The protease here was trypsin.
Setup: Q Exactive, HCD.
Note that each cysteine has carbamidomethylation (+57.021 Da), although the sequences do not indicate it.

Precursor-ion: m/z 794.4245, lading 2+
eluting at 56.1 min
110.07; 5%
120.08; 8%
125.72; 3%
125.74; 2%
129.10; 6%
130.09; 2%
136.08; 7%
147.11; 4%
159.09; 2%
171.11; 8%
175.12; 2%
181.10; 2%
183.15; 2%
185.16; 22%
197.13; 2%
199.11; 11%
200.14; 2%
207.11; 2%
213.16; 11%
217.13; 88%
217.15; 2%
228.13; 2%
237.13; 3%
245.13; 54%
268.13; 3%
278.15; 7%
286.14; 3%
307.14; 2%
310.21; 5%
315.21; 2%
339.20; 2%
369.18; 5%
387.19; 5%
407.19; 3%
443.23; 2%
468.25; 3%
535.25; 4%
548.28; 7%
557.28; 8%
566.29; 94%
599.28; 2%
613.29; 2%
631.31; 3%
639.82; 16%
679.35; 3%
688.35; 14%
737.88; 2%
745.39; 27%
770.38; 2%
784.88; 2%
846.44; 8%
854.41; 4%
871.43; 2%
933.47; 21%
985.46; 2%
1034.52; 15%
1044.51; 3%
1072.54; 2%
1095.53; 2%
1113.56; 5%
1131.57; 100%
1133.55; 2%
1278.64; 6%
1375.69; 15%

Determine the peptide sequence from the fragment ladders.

With a charge of 2+, the precursor at m/z 794.4245 amounts to 1586.834 Da as a neutral molecule.

y series, read from the C-terminus, starting from water plus a proton (19.018):
y1 147.11: +128.09 = K
y2 278.15: +131.04 = M
y3 407.19: +129.04 = E
y4 535.25: +128.06 = Q
y6 745.39: +210.14 = a gap (could be L/I + P, in either order)
y7 846.44: +101.05 = T
y8 933.47: +87.03 = S
y9 1034.52: +101.05 = T
y10 1131.57: +97.05 = P
y11 1278.64: +147.07 = F
y12 1375.69: +97.05 = P
Delta (MH+ - last y): 212.15 = a gap (could be L/I + V, in either order)

Starting from a proton (1.007), the b series reads from the N-terminus:
b2 213.16: +212.15 = a gap (could be L/I + V, in either order)
b3 310.21: +97.05 = P

Result: [gap 212.15]PFPTST[gap 210.14]QEMK, incomplete where a mass is shown.

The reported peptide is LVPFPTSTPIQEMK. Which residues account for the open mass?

The gap of 212.15 is LV, calculated 212.152.
The gap of 210.14 is PI, calculated 210.137.
The peptide's calculated mass is 1586.838 Da.

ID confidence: 99%
Ions assigned:
120.08,Imm-F
129.10,y1-18
130.09,y1-17
147.11,y1
171.11,int PT-28
181.10,int PT-18
185.16,a2
197.13,int VP
199.11,int PT
213.16,b2
217.13,int PF-28
245.13,int PF
268.13,int PTS-18
278.15,y2
286.14,int PTS
310.21,b3
339.20,int PIQ
387.19,int PTST
407.19,y3
443.23,int PFPT
468.25,int PIQE
535.25,y4
557.28,y10-18^2
566.29,y10^2
599.28,int PIQEM
631.31,y5-17
639.82,y11^2
679.35,y12-18^2
688.35,y12^2
737.88,y13^2
745.39,y6
846.44,y7
933.47,y8
1034.52,y9
1113.56,y10-18
1131.57,y10
1278.64,y11
1375.69,y12